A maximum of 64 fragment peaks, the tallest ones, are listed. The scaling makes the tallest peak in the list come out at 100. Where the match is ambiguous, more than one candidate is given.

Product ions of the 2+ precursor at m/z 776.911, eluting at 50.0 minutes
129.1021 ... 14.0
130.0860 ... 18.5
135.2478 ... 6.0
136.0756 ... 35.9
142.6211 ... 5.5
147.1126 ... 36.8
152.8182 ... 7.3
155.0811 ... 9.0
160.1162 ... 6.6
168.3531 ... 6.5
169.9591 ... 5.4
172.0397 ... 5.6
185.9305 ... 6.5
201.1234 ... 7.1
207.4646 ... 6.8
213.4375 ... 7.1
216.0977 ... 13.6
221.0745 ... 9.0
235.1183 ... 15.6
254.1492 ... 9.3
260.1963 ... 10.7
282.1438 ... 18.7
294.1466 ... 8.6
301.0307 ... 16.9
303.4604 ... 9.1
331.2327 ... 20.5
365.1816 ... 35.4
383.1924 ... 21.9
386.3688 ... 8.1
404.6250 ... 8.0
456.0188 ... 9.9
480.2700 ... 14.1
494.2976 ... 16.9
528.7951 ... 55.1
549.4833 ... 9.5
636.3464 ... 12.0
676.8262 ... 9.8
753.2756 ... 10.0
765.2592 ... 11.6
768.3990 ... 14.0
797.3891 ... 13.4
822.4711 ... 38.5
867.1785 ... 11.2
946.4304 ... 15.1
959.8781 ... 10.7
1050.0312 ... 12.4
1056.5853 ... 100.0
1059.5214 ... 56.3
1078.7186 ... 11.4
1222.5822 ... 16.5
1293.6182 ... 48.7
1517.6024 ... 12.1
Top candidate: [Gln->pyro-Glu]-QAVTNPHNTLYAIK
Confidence in the match: near certain, 99%
Modifications: cyclisation to pyroglutamate on the N-terminus; Formula: C70H109N19O21; Monoisotopic mass: 1551.8045 Da; Matched intensity: 73%; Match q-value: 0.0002; Residues the ladder does not order: Q1-V3, N8-T9
Matched peaks: y1-18 = 129.10, y1-17 = 130.09, immonium Y = 136.08, y1 = 147.11, a2 = 155.08, int. VT = 201.12, int. TN = 216.10, int. PH = 235.12, a3 = 254.15, y2 = 260.20, b3 = 282.14, y3 = 331.23, b4-18 = 365.18, b4 = 383.19, y8^2 = 480.27, y4 = 494.30, y9^2 = 528.80, y11^2 = 636.35, precursor-17^2 = 768.40, y7 = 822.47, b9 = 946.43, y9 = 1056.59, b10 = 1059.52, b11 = 1222.58, b12 = 1293.62

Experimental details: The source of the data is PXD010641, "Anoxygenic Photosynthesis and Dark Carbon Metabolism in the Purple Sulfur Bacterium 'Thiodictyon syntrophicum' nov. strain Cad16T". The sample is from Candidatus Thiodictyon syntrophicum str. Cad16. Purple sulfur bacterium str. Cad16T cultures were incubated in dialysis bags in the Lake Cadagno chemocline for three months. Samples were taken during day (light) and night (dark) to compare the proteome by label-free quantitative proteomics. enzyme=trypsin. Spectra were recorded on Q Exactive using HCD fragmentation.